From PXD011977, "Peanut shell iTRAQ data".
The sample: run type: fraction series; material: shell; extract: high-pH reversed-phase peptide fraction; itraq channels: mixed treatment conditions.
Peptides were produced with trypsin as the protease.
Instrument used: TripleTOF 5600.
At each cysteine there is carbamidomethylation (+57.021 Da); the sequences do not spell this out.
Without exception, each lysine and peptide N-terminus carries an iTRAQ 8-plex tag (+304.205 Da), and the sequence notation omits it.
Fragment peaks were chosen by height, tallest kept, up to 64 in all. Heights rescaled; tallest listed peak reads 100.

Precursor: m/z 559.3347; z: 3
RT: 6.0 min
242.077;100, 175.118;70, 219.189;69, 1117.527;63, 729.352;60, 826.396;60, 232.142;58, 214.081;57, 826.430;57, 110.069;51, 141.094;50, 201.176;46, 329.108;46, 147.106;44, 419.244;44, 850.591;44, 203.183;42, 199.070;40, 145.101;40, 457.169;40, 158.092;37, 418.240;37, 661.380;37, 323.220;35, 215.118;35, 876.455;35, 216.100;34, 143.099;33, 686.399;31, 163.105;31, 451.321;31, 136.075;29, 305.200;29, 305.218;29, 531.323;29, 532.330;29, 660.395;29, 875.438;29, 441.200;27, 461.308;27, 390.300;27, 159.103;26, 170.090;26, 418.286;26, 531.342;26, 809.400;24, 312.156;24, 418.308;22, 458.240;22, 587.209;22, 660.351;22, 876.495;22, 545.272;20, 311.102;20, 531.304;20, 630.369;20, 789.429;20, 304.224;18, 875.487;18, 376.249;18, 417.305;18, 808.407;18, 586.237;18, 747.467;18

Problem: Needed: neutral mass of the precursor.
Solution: The neutral mass is 1674.982 Da, from (m/z − 1.00728) × 3.

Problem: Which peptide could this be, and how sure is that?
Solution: IKPPSSPEGR
How sure: 99%

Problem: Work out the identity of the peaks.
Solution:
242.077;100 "?", 175.118;70 "y1", 219.189;69 "?", 1117.527;63 "?", 729.352;60 "y7", 826.396;60 "y8", 232.142;58 "y2", 214.081;57 "?", 826.430;57 "?", 110.069;51 "?", 141.094;50 "?", 201.176;46 "?", 329.108;46 "?", 147.106;44 "?", 419.244;44 "?", 850.591;44 "b2", 203.183;42 "?", 199.070;40 "?", 145.101;40 "?", 457.169;40 "?", 158.092;37 "y1-17", 418.240;37 "?", 661.380;37 "?", 323.220;35 "?", 215.118;35 "y2-17", 876.455;35 "?", 216.100;34 "?", 143.099;33 "?", 686.399;31 "?", 163.105;31 "?", 451.321;31 "?", 136.075;29 "?", 305.200;29 "?", 305.218;29 "?", 531.323;29 "?", 532.330;29 "?", 660.395;29 "?", 875.438;29 "?", 441.200;27 "?", 461.308;27 "?", 390.300;27 "a1", 159.103;26 "?", 170.090;26 "?", 418.286;26 "?", 531.342;26 "?", 809.400;24 "?", 312.156;24 "?", 418.308;22 "?", 458.240;22 "y4", 587.209;22 "?", 660.351;22 "?", 876.495;22 "?", 545.272;20 "y5", 311.102;20 "?", 531.304;20 "?", 630.369;20 "?", 789.429;20 "?", 304.224;18 "?", 875.487;18 "?", 376.249;18 "?", 417.305;18 "?", 808.407;18 "y8-18", 586.237;18 "?", 747.467;18 "?"

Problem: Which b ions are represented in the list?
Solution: b2.

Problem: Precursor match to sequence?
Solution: Expected m/z 559.3366; deviation -3.3 ppm.

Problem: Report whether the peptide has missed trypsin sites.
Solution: There are none.